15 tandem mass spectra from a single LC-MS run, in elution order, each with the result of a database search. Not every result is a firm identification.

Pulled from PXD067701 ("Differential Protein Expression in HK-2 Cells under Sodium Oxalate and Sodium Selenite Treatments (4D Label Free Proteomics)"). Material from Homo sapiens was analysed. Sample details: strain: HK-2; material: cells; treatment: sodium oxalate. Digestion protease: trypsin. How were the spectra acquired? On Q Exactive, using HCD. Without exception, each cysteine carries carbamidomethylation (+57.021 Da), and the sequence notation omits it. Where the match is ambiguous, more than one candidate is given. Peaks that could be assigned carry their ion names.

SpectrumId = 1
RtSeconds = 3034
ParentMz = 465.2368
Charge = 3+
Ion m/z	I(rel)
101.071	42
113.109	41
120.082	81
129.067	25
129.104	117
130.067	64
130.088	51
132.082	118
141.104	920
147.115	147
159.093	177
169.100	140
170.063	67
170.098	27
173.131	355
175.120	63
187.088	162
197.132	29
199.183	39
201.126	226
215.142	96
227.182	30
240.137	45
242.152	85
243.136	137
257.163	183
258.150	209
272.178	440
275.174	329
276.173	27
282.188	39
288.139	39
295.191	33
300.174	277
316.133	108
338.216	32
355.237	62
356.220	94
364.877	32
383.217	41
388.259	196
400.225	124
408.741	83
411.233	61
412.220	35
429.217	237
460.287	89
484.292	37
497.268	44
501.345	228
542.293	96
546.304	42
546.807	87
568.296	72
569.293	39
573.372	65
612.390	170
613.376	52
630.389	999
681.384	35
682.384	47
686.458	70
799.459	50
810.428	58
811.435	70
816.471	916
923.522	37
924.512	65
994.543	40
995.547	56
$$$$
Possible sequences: no peptide assigned
Observed mass: 1392.689 Da

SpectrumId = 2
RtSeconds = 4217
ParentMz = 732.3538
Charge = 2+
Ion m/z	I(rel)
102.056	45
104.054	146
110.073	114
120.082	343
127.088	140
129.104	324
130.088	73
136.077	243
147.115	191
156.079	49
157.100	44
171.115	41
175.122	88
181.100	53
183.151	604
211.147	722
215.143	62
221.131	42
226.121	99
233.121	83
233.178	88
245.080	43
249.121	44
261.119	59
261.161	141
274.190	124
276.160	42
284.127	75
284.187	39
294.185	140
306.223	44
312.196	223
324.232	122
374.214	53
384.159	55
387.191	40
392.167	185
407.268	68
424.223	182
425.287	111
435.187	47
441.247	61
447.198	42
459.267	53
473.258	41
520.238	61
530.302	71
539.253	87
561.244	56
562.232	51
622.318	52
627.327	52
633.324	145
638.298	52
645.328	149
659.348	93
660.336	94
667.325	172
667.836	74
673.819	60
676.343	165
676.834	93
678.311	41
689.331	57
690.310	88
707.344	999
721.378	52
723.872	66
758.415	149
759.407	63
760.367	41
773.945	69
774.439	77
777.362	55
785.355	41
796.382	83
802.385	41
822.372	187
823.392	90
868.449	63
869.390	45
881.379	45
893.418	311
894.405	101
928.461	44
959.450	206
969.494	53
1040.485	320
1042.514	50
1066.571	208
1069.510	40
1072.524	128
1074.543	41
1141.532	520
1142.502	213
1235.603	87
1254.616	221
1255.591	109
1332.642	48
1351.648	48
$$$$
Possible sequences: none found
Observed mass: 1462.693 Da

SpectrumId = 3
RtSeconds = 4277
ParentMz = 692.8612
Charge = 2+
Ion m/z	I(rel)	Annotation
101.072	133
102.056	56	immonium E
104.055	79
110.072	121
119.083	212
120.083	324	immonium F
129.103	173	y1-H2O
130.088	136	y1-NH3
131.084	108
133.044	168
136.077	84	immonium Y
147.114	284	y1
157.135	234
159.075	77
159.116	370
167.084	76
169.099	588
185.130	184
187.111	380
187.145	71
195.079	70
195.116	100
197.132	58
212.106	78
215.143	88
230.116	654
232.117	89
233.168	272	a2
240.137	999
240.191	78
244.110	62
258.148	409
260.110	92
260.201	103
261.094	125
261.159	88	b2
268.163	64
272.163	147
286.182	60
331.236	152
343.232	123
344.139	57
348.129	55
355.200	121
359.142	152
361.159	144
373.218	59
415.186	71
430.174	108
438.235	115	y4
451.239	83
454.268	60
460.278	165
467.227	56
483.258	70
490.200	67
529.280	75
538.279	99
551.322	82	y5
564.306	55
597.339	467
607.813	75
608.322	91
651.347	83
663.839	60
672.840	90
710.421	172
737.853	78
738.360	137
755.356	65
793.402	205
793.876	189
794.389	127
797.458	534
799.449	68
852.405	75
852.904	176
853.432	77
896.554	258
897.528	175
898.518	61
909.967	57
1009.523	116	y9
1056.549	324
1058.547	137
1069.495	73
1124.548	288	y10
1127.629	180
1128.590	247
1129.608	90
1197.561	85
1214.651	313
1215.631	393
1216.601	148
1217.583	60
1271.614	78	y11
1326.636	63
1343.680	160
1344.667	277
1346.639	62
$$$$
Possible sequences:
#1 IFDSEEILAGYK [75%]
Observed mass: 1383.708 Da
Probably co-isolated: VSALTQMESACVSIHEALK/3 at m/z 692.02, with y3 331.24, y4 460.28, y5 597.34, y6 710.42, y9 1056.55

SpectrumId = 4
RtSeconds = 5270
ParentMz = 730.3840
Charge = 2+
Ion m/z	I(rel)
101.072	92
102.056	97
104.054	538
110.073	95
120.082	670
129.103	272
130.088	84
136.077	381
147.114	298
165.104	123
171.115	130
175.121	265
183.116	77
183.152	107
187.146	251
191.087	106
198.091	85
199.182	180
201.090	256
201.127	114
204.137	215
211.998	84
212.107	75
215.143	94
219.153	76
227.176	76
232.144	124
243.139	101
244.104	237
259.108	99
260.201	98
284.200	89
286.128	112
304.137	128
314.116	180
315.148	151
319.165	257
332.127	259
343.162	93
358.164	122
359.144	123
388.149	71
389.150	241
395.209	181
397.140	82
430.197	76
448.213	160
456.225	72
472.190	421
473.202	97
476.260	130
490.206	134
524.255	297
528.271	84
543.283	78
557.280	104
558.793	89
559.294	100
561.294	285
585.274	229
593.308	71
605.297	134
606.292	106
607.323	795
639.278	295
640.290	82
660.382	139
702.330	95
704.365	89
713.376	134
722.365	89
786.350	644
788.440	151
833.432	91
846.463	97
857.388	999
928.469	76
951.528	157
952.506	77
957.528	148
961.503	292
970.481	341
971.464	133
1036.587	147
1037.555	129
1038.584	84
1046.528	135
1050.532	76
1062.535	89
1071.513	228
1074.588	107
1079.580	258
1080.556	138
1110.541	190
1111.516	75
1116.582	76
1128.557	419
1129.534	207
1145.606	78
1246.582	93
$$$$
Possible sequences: none found
Observed mass: 1458.753 Da

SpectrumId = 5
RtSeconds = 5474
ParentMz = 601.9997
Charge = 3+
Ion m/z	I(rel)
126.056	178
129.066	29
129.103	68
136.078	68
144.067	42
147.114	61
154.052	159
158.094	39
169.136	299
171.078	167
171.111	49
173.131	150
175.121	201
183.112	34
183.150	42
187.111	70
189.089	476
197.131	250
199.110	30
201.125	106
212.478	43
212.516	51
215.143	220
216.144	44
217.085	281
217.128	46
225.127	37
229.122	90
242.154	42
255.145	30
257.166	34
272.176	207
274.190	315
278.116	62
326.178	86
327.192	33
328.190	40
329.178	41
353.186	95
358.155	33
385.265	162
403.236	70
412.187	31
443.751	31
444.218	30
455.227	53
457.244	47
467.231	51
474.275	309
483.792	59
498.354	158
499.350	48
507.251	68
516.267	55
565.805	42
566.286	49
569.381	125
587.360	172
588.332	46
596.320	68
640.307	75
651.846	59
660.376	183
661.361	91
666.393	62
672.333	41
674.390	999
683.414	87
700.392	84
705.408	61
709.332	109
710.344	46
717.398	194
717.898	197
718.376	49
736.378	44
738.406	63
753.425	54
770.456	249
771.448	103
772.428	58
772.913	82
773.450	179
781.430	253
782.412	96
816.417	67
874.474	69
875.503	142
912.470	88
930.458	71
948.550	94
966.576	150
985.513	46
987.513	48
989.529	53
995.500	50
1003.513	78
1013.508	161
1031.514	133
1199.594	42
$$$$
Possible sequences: not identified
Observed mass: 1802.977 Da

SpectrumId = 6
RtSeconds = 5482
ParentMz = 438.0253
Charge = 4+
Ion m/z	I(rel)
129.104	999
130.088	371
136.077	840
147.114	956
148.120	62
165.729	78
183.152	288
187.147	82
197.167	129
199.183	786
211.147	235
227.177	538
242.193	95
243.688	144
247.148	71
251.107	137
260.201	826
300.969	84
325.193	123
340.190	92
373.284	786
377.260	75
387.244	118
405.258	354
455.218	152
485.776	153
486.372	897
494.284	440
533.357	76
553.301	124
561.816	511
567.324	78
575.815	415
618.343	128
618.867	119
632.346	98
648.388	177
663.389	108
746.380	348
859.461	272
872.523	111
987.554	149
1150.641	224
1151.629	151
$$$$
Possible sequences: unknown
Observed mass: 1748.072 Da

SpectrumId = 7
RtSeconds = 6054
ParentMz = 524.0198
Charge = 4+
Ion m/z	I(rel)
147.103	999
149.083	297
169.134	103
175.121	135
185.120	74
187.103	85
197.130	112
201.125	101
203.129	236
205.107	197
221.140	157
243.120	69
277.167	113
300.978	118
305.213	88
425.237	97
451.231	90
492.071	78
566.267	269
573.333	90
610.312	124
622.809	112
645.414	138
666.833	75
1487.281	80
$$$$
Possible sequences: no peptide assigned
Observed mass: 2092.050 Da

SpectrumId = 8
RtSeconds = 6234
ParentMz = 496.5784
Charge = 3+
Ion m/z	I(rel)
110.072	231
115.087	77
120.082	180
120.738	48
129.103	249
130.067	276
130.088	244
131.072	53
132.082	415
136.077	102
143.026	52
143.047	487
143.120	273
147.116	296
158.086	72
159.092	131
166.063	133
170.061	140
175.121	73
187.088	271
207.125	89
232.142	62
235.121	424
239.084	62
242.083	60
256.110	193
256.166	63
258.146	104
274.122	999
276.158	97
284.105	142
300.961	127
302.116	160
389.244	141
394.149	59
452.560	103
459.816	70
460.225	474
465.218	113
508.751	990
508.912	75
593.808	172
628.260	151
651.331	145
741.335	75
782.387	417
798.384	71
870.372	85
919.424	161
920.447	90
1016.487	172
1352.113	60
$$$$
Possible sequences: no peptide assigned
Observed mass: 1486.713 Da

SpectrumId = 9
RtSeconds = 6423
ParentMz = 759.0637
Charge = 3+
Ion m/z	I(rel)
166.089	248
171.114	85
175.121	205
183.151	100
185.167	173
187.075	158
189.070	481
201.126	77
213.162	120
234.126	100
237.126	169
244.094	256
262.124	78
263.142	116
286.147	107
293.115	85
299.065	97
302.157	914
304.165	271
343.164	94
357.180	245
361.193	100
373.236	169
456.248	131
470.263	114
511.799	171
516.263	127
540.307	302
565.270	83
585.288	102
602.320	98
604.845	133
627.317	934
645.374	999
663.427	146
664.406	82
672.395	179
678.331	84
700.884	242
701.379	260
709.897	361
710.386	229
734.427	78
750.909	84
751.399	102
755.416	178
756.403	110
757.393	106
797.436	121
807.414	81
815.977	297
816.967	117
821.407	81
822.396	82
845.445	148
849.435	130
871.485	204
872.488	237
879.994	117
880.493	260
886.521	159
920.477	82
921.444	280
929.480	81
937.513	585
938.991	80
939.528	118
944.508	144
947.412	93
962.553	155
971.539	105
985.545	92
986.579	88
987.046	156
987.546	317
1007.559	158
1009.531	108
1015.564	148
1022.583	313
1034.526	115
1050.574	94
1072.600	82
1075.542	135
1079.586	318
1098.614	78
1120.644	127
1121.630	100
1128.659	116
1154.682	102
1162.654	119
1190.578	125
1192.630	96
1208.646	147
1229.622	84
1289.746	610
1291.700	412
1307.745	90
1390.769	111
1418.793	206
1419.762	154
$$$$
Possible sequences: not identified
Observed mass: 2274.169 Da

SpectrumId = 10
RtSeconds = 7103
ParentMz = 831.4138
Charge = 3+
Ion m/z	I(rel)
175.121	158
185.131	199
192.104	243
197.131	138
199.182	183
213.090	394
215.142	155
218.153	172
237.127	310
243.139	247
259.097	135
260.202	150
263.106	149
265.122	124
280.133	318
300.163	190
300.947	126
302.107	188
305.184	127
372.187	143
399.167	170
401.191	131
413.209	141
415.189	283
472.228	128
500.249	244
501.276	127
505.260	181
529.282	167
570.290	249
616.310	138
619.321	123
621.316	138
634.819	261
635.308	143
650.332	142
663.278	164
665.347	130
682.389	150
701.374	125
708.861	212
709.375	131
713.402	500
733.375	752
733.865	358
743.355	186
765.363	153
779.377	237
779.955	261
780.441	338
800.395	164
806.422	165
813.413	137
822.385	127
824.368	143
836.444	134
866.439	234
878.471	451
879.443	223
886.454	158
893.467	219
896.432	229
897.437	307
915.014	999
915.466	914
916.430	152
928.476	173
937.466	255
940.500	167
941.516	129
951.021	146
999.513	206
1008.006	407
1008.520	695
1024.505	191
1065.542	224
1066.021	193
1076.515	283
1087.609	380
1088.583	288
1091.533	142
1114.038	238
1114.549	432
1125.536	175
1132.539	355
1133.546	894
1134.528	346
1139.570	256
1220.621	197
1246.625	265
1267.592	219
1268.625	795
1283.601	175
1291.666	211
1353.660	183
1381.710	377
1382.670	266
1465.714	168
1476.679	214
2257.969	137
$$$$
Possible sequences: not identified
Observed mass: 2491.220 Da

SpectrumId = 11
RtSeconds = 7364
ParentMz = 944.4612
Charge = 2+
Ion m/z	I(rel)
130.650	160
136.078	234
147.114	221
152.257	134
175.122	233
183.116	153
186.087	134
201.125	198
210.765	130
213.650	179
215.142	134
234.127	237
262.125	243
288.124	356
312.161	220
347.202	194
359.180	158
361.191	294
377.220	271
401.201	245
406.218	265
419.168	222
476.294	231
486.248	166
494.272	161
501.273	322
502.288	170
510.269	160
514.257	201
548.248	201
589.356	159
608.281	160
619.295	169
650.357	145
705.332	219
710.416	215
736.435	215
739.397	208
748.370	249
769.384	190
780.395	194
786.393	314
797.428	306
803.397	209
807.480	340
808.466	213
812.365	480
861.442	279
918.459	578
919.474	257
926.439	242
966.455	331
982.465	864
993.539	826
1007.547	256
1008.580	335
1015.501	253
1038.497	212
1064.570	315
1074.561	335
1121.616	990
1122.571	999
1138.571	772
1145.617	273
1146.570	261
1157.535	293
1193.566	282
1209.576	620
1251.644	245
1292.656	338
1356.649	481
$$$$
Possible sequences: no confident match
Observed mass: 1886.908 Da

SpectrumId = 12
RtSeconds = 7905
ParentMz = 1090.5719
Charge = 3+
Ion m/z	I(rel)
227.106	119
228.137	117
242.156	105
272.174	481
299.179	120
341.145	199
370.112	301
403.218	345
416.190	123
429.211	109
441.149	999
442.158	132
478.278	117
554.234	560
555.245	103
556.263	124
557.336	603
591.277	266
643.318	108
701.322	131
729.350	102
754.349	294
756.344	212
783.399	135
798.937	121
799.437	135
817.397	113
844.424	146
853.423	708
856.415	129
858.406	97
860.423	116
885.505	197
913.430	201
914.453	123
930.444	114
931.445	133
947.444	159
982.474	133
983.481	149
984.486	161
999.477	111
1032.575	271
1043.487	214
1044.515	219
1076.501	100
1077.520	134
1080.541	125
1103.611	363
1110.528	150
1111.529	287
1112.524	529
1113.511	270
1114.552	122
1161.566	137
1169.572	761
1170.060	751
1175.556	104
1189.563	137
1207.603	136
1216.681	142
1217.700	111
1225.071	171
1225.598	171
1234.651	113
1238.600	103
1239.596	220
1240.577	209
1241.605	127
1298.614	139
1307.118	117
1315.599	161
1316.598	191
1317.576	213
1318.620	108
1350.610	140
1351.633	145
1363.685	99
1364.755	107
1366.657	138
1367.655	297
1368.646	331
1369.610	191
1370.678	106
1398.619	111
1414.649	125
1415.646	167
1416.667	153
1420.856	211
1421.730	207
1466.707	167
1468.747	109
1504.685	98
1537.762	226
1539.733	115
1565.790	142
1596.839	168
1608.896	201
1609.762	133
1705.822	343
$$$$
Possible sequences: unassigned
Observed mass: 3268.694 Da

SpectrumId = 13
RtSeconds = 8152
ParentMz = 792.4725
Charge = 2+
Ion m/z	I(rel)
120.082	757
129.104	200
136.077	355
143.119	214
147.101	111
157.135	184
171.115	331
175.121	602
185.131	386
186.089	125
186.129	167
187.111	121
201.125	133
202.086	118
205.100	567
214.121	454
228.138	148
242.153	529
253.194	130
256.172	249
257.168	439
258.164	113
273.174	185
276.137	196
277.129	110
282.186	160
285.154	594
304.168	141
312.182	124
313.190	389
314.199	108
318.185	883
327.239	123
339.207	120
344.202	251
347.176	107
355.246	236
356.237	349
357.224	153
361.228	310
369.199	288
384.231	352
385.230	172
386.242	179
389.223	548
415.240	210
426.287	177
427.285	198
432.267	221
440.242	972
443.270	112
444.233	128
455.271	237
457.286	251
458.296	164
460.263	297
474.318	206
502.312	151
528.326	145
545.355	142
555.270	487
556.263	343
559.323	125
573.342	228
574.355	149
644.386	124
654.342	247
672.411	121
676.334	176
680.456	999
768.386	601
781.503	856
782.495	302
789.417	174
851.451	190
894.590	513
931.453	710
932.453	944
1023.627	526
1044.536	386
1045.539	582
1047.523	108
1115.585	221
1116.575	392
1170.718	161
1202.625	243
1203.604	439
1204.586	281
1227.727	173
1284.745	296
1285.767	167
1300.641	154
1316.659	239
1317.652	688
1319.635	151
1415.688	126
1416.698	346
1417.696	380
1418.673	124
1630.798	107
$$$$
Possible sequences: no confident match
Observed mass: 1582.930 Da

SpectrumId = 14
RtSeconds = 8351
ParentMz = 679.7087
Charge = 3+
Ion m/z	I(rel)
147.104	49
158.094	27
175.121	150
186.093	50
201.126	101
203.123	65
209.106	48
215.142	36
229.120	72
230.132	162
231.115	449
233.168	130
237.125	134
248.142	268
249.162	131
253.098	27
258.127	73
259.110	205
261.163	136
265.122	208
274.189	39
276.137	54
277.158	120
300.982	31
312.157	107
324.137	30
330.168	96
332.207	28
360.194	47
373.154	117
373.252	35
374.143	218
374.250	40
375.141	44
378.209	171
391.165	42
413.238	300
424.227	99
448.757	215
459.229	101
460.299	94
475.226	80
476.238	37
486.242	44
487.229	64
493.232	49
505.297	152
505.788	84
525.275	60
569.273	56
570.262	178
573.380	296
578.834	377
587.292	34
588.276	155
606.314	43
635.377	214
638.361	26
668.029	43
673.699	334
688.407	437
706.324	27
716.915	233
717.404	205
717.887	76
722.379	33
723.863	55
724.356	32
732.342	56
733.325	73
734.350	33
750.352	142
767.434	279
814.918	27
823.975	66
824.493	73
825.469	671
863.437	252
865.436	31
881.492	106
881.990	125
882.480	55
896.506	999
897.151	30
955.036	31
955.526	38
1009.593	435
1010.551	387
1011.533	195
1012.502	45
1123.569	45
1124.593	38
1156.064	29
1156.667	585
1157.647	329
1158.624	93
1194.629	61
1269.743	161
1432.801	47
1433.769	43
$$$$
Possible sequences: no peptide assigned
Observed mass: 2036.104 Da

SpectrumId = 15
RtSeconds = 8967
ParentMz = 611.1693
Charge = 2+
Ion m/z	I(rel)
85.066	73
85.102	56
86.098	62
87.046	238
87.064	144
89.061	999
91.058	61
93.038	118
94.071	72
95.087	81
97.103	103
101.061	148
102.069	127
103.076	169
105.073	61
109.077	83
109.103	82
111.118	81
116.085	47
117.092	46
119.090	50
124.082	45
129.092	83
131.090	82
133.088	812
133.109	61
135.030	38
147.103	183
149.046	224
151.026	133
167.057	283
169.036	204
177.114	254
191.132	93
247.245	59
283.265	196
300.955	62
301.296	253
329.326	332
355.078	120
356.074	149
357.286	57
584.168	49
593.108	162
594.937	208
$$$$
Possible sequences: unassigned
Observed mass: 1220.324 Da